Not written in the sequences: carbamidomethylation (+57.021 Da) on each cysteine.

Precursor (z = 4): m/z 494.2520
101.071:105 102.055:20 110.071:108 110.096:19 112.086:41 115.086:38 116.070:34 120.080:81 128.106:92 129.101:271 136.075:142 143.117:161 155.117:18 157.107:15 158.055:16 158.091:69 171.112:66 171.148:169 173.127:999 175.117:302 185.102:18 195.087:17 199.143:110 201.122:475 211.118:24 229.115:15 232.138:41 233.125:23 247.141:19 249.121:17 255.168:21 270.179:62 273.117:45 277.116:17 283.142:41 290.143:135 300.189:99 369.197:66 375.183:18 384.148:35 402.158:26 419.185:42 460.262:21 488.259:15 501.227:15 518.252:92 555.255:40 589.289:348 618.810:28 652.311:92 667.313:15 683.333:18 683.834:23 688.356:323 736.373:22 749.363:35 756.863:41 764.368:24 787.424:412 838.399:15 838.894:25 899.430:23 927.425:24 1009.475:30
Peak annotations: y1 +R (175.12), y2 +G (232.14), y3 +H (369.20), y3^2+ (185.10), y5 +GE (555.26), y6 +P (652.31), y7 +P (749.36), y7^2+ (375.18), y9 +PY (1009.48), y11^2+ +AR (618.81), y12^2+ +E (683.33), y13^2+ +F (756.86), y14^2+ +Y (838.40), b2 +AV (171.11), y1-H2O (157.11), y1-NH3 (158.09), a2 (143.12), internal ARPY (488.26), Imm-E (102.06), Imm-H (110.07), Imm-R-NH3 (112.09), Imm-F (120.08), Imm-Y (136.08), y12^2+ isotope (683.83), y14^2+ isotope (838.89)
Peptide call: AVKYFEARPYPPGEHGR 0.99
Mods: none; Molecular formula: C91H132N26O24; Precursor mass error: -6.0 ppm; Explained intensity: 26%; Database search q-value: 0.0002; From protein: Small ribosomal subunit protein uS4 (rpsD, Q9KXP5); Residues: 23-39; Protein's organism: Streptomyces coelicolor; Neutral mass: 1972.979 Da

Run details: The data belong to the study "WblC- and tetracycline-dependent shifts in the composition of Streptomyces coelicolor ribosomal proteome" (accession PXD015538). The biological source of the sample is Streptomyces coelicolor A3(2). Sample conditions: strain: A3(2); material: 70S ribosome fraction; genotype: wild type; treatment: untreated. Digest: trypsin. The spectra come from Q Exactive, and fragmentation was by HCD.